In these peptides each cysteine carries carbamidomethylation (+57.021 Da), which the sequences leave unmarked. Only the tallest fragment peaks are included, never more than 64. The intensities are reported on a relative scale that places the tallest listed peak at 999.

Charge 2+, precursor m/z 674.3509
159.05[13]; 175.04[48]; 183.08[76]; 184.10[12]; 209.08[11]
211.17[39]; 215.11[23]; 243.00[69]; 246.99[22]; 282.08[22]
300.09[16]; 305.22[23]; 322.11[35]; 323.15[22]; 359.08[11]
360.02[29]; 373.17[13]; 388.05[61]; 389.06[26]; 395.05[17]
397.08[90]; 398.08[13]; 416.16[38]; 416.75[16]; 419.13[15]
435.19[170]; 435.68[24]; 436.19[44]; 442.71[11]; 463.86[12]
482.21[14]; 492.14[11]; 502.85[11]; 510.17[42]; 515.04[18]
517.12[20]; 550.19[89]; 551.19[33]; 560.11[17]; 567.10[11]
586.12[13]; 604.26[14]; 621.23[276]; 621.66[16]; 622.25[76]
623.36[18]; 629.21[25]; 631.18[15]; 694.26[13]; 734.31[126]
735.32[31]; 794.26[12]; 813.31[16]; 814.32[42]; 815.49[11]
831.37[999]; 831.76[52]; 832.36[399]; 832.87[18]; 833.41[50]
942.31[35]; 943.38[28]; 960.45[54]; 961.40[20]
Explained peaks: y1 = 175.04, y2 = 322.11, y3 = 435.19, y4 = 550.19, y5 = 621.23, y6 = 734.31, y7 = 831.37, y7(2+) = 416.16, y8 = 960.45, b3 = 388.05, b4 = 517.12, y7-NH3 = 814.32, a2 = 246.99, a3 = 360.02, y4+i = 551.19, y6+i = 735.32, y7-NH3+i = 815.49, y8+i = 961.40
Candidate: (pyro)-QYLEPIADIFR
Confidence in the match: very strong
Other candidates: none
Molecular formula: C64H94N14O18 | Monoisotopic mass: 1346.6871 Da | Backbone bonds with an ion: 8 of 10 | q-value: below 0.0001 | Protein: DUF4079 domain-containing protein (Tery_3865, Q10XX0) | Protein positions: 5-15 | Protein's organism: Trichodesmium erythraeum | Observed mass: 1346.687 Da | Order not shown by the fragments: Q1-L3

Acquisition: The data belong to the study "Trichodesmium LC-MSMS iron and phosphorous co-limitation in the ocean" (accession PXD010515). The biological material was derived from Trichodesmium erythraeum IMS101. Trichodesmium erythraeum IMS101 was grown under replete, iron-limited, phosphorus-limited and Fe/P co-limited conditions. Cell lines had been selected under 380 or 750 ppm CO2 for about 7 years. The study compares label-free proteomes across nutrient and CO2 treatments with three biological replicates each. Conditions of this sample: strain: IMS101. The proteins were cleaved with trypsin. What were the spectra measured on? Orbitrap Fusion. The fragment scans are low resolution (about ±0.5 m/z).